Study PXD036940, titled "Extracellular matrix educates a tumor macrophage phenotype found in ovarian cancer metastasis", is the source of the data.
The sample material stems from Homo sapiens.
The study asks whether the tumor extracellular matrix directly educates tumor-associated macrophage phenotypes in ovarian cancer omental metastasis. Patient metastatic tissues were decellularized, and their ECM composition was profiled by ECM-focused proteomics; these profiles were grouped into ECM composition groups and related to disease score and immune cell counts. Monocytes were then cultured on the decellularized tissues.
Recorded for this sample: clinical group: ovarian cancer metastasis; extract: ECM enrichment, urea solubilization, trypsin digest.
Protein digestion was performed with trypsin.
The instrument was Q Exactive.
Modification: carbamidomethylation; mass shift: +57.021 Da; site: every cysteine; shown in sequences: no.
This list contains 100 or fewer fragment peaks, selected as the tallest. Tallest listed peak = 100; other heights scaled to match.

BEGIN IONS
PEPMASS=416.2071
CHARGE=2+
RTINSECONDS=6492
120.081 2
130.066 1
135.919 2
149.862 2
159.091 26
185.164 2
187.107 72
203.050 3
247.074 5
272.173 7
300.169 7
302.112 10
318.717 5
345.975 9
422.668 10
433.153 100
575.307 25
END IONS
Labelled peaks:
- y2, 187.107
- b2, 247.074
- b3, 433.153
- internal WL-CO, 272.173
- internal WL, 300.169
- internal DW, 302.112
- W immonium, 159.091
Top hit: MDWLVPA
How sure: 60%
Runners-up: nothing close
Precursor neutral mass: 830.400 Da